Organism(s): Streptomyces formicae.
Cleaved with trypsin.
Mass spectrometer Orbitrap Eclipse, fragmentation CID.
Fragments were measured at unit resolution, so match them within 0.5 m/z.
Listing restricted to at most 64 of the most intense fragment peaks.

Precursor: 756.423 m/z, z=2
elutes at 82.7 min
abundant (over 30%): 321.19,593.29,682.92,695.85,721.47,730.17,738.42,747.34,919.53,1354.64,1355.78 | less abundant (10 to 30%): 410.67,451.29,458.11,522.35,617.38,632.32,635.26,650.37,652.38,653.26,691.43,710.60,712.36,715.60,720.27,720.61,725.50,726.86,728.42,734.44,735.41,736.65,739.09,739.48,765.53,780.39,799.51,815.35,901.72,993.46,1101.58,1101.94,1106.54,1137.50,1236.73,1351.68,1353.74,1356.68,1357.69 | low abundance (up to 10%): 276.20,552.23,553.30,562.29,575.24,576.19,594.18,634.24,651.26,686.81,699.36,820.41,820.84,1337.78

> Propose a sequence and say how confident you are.
* [+304.2071]-TLTALDAFAER (very strong, 99%)

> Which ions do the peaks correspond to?
522.35 = y4; 575.24 = y5-H2O; 593.29 = y5; 594.18 = y5 isotope; 691.43 = b4; 747.34 = prec-H2O 2+; 919.53 = b6; 993.46 = y9; 1106.54 = y10; 1137.50 = b8; 1337.78 = b10

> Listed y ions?
y4, y5, y9 and y10.

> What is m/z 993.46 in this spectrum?
The ion y9 accounts for m/z 993.46: the last 9 residues (TALDAFAER), charge 1+.

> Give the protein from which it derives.
Phosphatase (KY5_4531, A0A291QCX4), residues 69 to 79.